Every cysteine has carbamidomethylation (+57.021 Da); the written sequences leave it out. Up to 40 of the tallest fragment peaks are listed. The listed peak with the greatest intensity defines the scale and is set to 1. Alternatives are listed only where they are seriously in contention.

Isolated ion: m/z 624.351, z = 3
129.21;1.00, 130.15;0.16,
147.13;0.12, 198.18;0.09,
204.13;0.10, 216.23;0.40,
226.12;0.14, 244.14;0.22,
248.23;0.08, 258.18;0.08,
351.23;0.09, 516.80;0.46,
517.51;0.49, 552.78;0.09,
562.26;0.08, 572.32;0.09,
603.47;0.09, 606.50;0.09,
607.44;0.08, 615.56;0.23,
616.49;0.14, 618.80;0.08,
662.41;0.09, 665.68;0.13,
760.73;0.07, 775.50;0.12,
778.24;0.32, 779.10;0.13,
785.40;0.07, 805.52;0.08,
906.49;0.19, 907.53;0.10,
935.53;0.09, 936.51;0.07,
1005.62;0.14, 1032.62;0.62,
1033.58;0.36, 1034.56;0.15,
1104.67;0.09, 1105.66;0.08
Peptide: TSKPKPKPDNNTLVFGK
Chance of being right: 0.99
Elemental formula: C84H139N23O25
Backbone bonds with an ion: 5 of 16
Protein's organism: Exaiptasia diaphana
Precursor neutral mass: 1870.031 Da
Order taken from the database: T1-K5, P6-K7, P8-V14
Peaks accounted for: 129.21 is y1-H2O | 778.24 is y14(2+) or y7 | 665.68 is y12(2+) | 147.13 is y1 | 204.13 is y2 | 1104.67 is y10 | 552.78 is y10(2+) | 351.23 is y3 | 760.73 is b14(2+)

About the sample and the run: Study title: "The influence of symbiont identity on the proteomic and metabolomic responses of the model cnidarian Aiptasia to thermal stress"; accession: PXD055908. Taxon: Exaiptasia diaphana. The sample: material: host tissue fraction (symbionts removed). Protease: trypsin. The mass spectrometer used was Orbitrap Fusion Lumos, with HCD as the fragmentation method. MS2 resolution: low (0.5 m/z tolerance).